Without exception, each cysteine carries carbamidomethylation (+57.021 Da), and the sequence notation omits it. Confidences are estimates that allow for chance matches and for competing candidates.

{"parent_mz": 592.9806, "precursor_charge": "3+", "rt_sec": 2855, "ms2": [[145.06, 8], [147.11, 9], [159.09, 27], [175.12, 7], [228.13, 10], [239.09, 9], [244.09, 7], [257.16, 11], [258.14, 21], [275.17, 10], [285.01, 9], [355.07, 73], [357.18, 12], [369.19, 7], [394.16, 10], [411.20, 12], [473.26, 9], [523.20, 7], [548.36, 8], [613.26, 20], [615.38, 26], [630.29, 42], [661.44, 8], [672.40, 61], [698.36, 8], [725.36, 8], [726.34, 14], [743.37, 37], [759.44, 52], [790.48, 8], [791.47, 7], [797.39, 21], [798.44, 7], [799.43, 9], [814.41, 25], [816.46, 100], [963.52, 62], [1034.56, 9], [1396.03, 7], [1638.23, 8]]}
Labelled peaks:
y1 +K 147.11
y2 +Q 275.17
y6 615.38
y7 +G 672.40
y8 +S 759.44
y9 +G 816.46
y10 +F 963.52
y11 +A 1034.56
b5 630.29
b6 +I 743.37
b7 +A 814.41
y2-H2O 257.16
y2-NH3 258.14
y9-H2O 798.44
y9-NH3 799.43
y10-H2O^2+ 473.26
b3-H2O 369.19
b5-NH3 613.26
b6-H2O 725.36
b6-NH3 726.34
b7-NH3 797.39
int(GS) 145.06
int(NI) 228.13
int(EN) 244.09
int(IEN) 357.18
imm W 159.09
Best candidate: WSIENIAFGSGGGLLQK - 0.99
Molecular formula: C81H125N21O24
Theoretical neutral mass: 1775.9206 Da
Intensity explained: 78%
Bond coverage: 9 of 16
Taxon: Homo sapiens
Precursor neutral mass: 1775.920 Da
Order taken from the database: W1-N5, G12-L15

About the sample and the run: The sample is from Homo sapiens. Sample conditions: run type: fraction series; strain: MHCC97H; material: cells; health: hepatocellular carcinoma; method: Q Exactive, data-dependent LC-MS/MS; fraction: fraction 17. Fragmented by HCD.